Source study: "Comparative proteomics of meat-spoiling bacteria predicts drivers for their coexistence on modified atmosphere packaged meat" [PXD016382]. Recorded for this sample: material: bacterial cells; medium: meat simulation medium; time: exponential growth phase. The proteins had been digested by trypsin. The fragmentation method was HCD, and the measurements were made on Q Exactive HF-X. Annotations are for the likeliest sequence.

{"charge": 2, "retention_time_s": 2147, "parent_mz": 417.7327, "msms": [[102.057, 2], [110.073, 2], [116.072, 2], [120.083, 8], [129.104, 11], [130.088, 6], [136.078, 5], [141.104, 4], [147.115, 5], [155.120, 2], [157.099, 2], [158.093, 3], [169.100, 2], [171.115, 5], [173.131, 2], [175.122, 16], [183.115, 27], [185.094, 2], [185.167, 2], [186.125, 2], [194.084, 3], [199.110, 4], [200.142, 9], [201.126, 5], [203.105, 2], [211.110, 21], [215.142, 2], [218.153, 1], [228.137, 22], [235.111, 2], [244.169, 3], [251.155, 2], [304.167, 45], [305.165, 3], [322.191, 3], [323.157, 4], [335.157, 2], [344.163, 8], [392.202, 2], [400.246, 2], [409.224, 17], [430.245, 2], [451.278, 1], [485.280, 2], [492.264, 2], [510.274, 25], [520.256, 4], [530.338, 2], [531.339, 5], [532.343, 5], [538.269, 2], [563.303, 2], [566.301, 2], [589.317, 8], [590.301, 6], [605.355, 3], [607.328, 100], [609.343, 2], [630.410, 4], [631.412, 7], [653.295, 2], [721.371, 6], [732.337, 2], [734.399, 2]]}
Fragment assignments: 607.33 = y5+; 304.17 = y5++; 510.27 = y4+; 228.14 = b2+; 211.11 = b2-NH3+; 409.22 = y3+; 175.12 = y1+; 200.14 = a2+; 120.08 = immonium F; 589.32 = y5-H2O+; 721.37 = y6+; 590.30 = y5-NH3+; 171.12 = int. PT-CO; 199.11 = int. PT; 322.19 = y2+; 158.09 = y1-NH3+; 305.17 = y2-NH3+; 492.26 = y4-H2O+; 392.20 = y3-NH3+; 235.11 = int. SF
Putative IDs:
#1 LNPTSFR (firm, 99%)
Modified residues: none
Formula: C37H59N11O11
Theoretical neutral mass: 833.4396 Da
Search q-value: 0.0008
Measured neutral mass: 833.451 Da
Order not shown by the fragments: none